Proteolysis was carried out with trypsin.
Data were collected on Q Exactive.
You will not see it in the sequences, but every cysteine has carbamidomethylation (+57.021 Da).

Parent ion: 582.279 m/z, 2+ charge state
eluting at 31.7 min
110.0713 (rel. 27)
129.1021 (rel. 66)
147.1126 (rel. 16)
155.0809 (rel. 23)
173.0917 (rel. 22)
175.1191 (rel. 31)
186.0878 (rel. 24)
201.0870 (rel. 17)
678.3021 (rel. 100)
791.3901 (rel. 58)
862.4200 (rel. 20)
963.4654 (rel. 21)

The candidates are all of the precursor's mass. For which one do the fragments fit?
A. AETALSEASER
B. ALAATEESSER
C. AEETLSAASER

Choice A, AETALSEASER. Matches among the b and y ions: 6 for A, 1 for B and 3 for C.

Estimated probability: 99%
Identified fragments:
mz,ion
173.0917,a2
175.1191,y1
201.0870,b2
678.3021,y6
791.3901,y7
862.4200,y8
963.4654,y9